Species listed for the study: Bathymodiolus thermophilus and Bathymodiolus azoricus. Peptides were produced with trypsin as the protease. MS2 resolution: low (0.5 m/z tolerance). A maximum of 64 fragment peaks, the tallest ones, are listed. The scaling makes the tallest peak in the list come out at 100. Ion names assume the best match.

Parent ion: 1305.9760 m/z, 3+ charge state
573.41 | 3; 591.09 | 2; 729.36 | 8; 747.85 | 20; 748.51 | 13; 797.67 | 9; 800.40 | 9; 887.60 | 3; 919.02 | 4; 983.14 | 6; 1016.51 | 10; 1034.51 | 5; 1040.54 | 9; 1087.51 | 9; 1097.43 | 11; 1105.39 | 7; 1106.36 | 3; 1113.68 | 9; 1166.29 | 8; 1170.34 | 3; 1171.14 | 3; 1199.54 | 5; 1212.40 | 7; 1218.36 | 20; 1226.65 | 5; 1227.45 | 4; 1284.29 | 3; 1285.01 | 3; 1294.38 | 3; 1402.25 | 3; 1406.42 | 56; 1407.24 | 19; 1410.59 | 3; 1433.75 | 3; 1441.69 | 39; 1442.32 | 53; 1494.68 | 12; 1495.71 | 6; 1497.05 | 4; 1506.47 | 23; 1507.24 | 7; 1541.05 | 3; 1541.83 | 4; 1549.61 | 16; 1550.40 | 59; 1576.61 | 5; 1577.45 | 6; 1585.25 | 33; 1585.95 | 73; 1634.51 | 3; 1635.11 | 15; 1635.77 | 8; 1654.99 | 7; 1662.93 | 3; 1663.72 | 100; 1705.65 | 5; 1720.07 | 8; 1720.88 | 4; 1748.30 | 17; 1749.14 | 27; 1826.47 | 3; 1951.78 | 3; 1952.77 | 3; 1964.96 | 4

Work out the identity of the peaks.
1097.43 [y(10)], 1494.68 [y(13)], 747.85 [y(13)++], 797.67 [y(14)++], 919.02 [y(16)++], 1964.96 [y(18)], 983.14 [y(18)++], 1113.68 [y(20)++], 1170.34 [y(21)++], 1226.65 [y(22)++], 1284.29 [y(23)++], 1406.42 [y(25)++], 1441.69 [y(26)++], 1506.47 [y(27)++], 1549.61 [y(28)++], 1585.25 [y(29)++], 1635.11 [y(30)++], 1663.72 [y(31)++], 1720.07 [y(32)++], 1748.30 [y(33)++], 1826.47 [y(35)++], 1034.51 [b(11)], 1105.39 [b(12)], 1951.78 [b(19)], 573.41 [b(6)-H2O], 729.36 [b(8)-H2O], 800.40 [b(9)-H2O], 1016.51 [b(11)-H2O], 1087.51 [b(12)-H2O], 1218.36 [y(35)+++ or y(22)-NH3++], 1106.36 [b(12) M+1], 1495.71 [y(13) M+1], 1952.77 [b(19) M+1]

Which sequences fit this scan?
TYGVGIGVASEAPFDIIFNGANEVPYHPSYAGNPTYK
Probability: 0.90

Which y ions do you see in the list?
y10, y13, y14, y16, y18, y20, y21, y22, y23, y25, y26, y27, y28, y29, y30, y31, y32, y33 and y35.

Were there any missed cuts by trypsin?
Zero missed sites.

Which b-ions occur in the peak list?
b11, b12 and b19.

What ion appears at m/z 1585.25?
The ion at m/z 1585.25 is y(29)++, corresponding to the last 29 residues (ASEAPFDIIFNGANEVPYHPSYAGNPTYK), charge 2+.